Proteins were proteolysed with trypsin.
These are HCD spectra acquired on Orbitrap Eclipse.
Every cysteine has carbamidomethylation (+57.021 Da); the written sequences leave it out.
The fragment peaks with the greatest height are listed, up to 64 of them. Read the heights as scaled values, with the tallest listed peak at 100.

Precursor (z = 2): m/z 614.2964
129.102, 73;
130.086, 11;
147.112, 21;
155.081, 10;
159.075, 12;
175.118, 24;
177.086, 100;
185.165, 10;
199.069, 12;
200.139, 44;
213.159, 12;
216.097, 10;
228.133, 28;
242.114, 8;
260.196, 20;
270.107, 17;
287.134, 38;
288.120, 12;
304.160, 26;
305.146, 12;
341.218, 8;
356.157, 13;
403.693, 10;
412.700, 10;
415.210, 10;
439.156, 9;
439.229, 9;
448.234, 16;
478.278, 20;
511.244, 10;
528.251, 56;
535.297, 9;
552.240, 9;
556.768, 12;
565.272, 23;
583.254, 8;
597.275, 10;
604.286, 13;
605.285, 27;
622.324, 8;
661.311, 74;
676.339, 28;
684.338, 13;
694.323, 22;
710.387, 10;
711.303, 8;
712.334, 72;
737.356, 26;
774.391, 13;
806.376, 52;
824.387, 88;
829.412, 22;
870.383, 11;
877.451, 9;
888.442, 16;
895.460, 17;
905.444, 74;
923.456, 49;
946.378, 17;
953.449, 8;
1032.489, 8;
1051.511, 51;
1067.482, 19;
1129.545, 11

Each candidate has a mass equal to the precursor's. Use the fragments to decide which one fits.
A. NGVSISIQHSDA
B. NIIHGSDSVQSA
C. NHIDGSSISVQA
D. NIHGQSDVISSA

Result: B, NIIHGSDSVQSA.

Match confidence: almost certain, 99%
Fragment matches:
m/z 159.075: y2-18
m/z 177.086: y2
m/z 200.139: a2
m/z 216.097: int(QS)
m/z 228.133: b2
m/z 287.134: y3-18
m/z 288.120: y3-17
m/z 305.146: y3
m/z 341.218: b3
m/z 403.693: b8-18^2+
m/z 412.700: b8^2+
m/z 478.278: b4
m/z 535.297: b5
m/z 622.324: b6
m/z 737.356: b7
m/z 806.376: b8-18
m/z 824.387: b8
m/z 895.460: a9
m/z 905.444: b9-18
m/z 923.456: b9
m/z 1051.511: b10